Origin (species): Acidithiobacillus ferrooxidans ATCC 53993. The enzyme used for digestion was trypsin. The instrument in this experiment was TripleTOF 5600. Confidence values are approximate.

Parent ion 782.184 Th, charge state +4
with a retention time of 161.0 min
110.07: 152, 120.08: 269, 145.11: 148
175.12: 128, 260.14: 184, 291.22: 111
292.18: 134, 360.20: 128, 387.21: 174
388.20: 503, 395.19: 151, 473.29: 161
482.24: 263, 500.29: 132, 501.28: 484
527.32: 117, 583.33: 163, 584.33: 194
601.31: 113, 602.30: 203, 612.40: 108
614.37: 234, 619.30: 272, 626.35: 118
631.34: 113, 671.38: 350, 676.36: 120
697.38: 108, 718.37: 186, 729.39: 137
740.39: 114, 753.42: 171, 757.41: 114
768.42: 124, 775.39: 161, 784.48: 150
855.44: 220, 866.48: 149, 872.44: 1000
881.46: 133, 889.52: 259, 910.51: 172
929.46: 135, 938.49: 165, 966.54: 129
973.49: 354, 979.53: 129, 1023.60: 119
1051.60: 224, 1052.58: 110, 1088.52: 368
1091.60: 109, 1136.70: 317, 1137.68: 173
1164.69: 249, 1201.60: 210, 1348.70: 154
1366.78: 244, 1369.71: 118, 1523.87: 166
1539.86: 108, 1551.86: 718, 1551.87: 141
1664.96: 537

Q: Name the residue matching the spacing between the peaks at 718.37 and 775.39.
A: Between the peaks lies a gap of 57.02, matching glycine (G), for which the residue mass is 57.02.

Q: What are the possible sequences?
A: (itraq4)-DQILGILTRPDGQLLFLDTPGVHSGYR, probability 99%

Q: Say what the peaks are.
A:
  872.44 y8+
  1551.86 b13+
  1664.96 b14+
  388.20 b2+
  501.28 b3+
  1088.52 y10+
  973.49 y9+
  671.38 b5+
  1136.70 b9-H2O+
  619.30 y5+
  120.08 F immonium
  482.24 y4+
  889.52 b15++
  1366.78 b11+
  614.37 b4+
  1201.60 y11+
  718.37 y6+
  260.14 b1+
  1137.68 b9-NH3+
  1523.87 a13+
  473.29 a3+
  775.39 y7+
  110.07 H immonium
  784.48 b6+
  929.46 y17-NH3++
  360.20 a2+
  175.12 y1+
  601.31 y11++

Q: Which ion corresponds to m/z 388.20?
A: m/z 388.20 corresponds to b2+, i.e. the first 2 residues (DQ), charge 1+.

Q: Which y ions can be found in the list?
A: y1, y4, y5, y6, y7, y8, y9, y10 and y11.

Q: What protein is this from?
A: GTPase Era (era, A0A179BA34), residues 52 to 78.